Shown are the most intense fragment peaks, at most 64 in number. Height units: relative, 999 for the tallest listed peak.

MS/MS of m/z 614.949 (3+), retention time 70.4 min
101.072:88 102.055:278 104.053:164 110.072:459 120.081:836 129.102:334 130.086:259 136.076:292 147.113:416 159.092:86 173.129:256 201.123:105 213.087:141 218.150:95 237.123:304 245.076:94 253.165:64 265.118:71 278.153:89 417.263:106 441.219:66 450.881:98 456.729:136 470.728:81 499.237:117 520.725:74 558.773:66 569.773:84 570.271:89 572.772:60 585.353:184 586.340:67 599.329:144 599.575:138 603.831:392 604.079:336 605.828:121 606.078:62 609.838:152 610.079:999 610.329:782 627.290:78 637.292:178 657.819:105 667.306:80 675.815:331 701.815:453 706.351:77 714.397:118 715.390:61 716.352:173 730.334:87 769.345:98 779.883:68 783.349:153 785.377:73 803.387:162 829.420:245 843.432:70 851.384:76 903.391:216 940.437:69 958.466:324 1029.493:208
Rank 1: WRLMESHGFEEYMK (0.99)
Share of listed intensity explained: 41%; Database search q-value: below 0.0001; Species: Mus musculus; Order taken from the database: W1-E5
Matched peaks: 120.081 (Imm-F), 110.072 (Imm-H), 701.815 (b11(2+)), 147.113 (y1), 129.102 (y1-H2O), 136.076 (Imm-Y), 102.055 (Imm-E), 130.086 (y1-NH3), 903.391 (y7), 637.292 (b10(2+)), 716.352 (b5), 104.053 (Imm-M), 803.387 (b6), 783.349 (b12(2+)), 499.237 (b8(2+)), 278.153 (y2), 159.092 (Imm-W), 470.728 (b7(2+)), 520.725 (y8(2+)), 785.377 (b6-H2O), 940.437 (b7), 441.219 (y3), 572.772 (b9(2+))
Looks chimeric with: LRFPAEDEFPDLSSHNNHMAK (4+, m/z 614.54): 218.150 (y2), 417.263 (b3), 585.353 (b5), 714.397 (b6), 829.420 (b7), 958.466 (b8)

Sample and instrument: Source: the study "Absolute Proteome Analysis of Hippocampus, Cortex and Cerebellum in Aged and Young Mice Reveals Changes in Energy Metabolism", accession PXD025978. Species sampled: Mus musculus. Sample details: strain: C57BL/10J; extract: SDS lysate, MED FASP LysC and trypsin digest. Digested with trypsin. Instrument used: Q Exactive HF. Fragmentation used: HCD.